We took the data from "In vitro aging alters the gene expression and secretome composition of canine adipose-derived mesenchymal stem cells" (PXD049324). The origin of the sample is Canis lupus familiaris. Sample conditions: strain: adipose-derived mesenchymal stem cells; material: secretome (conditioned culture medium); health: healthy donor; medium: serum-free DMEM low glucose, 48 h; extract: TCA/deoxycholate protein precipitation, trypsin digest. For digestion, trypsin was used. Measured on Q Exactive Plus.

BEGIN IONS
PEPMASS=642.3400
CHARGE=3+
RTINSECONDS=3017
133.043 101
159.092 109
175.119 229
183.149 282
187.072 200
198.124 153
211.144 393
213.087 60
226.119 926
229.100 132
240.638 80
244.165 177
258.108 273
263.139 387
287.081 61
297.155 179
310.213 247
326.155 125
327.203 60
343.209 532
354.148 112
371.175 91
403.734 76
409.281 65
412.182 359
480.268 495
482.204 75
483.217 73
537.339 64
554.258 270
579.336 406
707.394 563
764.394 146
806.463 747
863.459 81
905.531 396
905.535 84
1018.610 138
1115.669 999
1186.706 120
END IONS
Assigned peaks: y10 = 1115.669, int PQ = 226.119, y7 = 806.463, y6 = 707.394, y3 = 343.209, y4 = 480.268, y5 = 579.336, y8 = 905.531, int LP = 211.144, int PQAD = 412.182, int LP-CO = 183.149, int ADA = 258.108, int PQADAA = 554.258, int PLV = 310.213, y1 = 175.119, int AD = 187.072, int PQA = 297.155, int PQ-CO = 198.124, y9 = 1018.610, a2 = 229.100, a3 = 326.155, y11 = 1186.706, b3 = 354.148, y4++ = 240.638, y7++ = 403.734, b4 = 482.204, int PQADA = 483.217, int PLVV = 409.281, int PLVVQ = 537.339, int VVQ = 327.203
ID: C(+39.99)LPQADAAPLVVQVHPAR 70%